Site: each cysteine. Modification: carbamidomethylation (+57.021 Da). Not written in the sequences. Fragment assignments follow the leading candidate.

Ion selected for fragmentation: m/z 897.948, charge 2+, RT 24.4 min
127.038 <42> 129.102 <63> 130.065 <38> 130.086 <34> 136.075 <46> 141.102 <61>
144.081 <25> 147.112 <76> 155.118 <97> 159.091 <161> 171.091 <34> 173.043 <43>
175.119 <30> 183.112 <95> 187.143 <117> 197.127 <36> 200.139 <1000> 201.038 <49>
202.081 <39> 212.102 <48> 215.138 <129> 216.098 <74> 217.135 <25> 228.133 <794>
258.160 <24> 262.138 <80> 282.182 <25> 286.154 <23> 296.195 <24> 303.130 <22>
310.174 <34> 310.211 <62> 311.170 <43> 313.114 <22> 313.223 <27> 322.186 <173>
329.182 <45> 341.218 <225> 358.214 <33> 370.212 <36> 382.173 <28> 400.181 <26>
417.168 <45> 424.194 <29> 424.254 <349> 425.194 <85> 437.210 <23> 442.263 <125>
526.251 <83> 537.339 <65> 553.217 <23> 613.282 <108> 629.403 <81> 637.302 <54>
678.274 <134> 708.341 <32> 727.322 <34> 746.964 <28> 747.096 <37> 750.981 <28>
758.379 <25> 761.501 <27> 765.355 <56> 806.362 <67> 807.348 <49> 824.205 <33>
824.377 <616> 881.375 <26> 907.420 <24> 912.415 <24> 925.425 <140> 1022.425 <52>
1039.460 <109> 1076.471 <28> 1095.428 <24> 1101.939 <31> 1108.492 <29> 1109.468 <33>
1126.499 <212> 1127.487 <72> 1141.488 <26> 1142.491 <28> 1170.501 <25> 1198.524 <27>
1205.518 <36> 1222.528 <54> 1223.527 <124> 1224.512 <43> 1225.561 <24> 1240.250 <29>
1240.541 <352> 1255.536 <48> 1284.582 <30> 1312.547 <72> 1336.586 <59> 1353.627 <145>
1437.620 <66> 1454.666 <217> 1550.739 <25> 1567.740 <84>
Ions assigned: y1+ +K 147.11, y2+ +D 262.14, y4+ +TY 526.25, y5+ +S 613.28, y6+ +N 727.32, y7+ +P 824.38, y8+ +T 925.43, y9+ +N 1039.46, y10+ +S 1126.50, y11+ +N 1240.54, y12+ +I 1353.63, y13+ +T 1454.67, y14+ +L 1567.74, b2+ +NI 228.13, b3+ +L 341.22, b4+ +T 442.26, y1-H2O+ 129.10, y1-NH3+ 130.09, y7-H2O+ 806.36, y7-NH3+ 807.35, y8-H2O+ 907.42, y9-NH3+ 1022.43, y10-H2O+ 1108.49, y10-NH3+ 1109.47, y11-H2O+ 1222.53, y11-NH3+ 1223.53, y12-NH3+ 1336.59, y14-NH3+ 1550.74, b4-H2O+ 424.25, b5-H2O+ 537.34, a2+ 200.14, a3+ 313.22, internal-LT-CO 187.14, internal-LT-H2O 197.13, internal-NS 202.08, internal-PN 212.10, internal-LT 215.14, internal-NT 216.10, internal-SNT 303.13, internal-TIN-H2O 311.17, internal-TIN 329.18, internal-SNTP 400.18, internal-PNSTYD 678.27, imm Y 136.08
Sequences that fit:
* NILTINSNTPNSTYDK, probability 99%
Elemental formula: C76H123N21O29; Monoisotopic mass: 1793.8796 Da; Matched intensity: 72%; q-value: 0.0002; Protein: SAP domain-containing protein, putative (PF3D7_0912500, C0H535); Residues: 131-146; Neutral mass: 1793.881 Da; Residues whose order the peaks leave open: N1-I2, T13-Y14

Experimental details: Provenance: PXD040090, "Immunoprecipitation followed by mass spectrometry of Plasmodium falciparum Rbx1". Sample organism: Plasmodium falciparum 3D7. Protease used: trypsin. Mass spectrometer Q Exactive HF, fragmentation HCD.